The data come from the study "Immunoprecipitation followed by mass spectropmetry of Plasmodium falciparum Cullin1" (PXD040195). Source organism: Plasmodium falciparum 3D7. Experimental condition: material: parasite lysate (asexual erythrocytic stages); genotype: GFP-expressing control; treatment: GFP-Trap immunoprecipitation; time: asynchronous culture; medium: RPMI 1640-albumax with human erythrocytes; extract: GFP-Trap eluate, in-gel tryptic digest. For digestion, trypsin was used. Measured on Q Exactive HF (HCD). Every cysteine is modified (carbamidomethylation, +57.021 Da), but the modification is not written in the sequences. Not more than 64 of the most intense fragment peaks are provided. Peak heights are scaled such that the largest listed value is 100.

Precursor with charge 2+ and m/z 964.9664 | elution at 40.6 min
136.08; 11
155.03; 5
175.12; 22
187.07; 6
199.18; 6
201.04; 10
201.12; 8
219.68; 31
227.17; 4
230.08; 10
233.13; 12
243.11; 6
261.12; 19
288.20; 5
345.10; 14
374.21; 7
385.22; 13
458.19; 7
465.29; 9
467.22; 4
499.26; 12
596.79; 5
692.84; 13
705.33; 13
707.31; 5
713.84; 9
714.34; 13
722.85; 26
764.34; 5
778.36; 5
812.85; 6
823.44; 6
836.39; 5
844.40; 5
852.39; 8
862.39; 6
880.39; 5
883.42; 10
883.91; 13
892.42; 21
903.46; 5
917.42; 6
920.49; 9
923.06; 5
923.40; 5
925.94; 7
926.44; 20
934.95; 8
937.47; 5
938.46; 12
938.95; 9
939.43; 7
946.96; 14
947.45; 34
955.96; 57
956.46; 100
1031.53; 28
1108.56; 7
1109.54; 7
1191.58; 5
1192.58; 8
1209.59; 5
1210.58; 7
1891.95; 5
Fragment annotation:
175.12 → y1+
288.20 → y2+
920.49 → y7+
243.11 → b2+
880.39 → b7+
385.22 → y3-NH3+
499.26 → y4-NH3+
903.46 → y7-NH3+
1031.53 → y8-H2O+
778.36 → y12-H2O++
892.42 → y14-NH3++
852.39 → a7+
955.96 → parent-H2O++
956.46 → parent-NH3++
136.08 → Y immonium
Proposed peptide: QNLEPLFEQYINNLR with a potassium ion in place of a proton (+37.956 Da) (unlocalised)
ID confidence: 0.40
Alternatives: none of these [0.60]
Measured neutral mass: 1927.918 Da